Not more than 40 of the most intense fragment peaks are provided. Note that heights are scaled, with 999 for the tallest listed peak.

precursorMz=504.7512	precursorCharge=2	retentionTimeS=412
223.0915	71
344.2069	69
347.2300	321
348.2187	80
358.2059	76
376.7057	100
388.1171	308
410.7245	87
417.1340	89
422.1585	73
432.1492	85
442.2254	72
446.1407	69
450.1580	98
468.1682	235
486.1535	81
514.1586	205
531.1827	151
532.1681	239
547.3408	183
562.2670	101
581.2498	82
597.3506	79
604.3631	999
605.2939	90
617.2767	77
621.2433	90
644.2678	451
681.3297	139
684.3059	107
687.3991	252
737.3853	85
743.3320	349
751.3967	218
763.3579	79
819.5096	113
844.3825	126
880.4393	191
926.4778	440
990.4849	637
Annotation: 347.2300 -> y3 +VTK, 547.3408 -> y5 +SI, 604.3631 -> y6 +G, 751.3967 -> y7 +M[Oxidation], 880.4393 -> y8 +E, 687.3991 -> y7-CH4SO, 388.1171 -> b3-NH3, 531.1827 -> b5-H2O, 532.1681 -> b5-NH3, 644.2678 -> b6-H2O, 743.3320 -> b7-H2O, 844.3825 -> b8-H2O
Top hit: QEM[Oxidation]GSIVTK
Reliability: confident, 99%
Other contenders: nothing close
Elemental formula: C41H73N11O16S | Intensity explained: 51% | Bond coverage: 5 of 8 | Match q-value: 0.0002 | Taxon: Bos taurus | Residues the ladder does not order: S5-I6, V7-K9

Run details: Material from Bos taurus was analysed. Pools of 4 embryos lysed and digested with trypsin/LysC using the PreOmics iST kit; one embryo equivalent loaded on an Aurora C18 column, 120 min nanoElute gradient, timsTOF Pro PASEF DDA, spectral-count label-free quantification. The proteins had been digested by trypsin. Measured on timsTOF.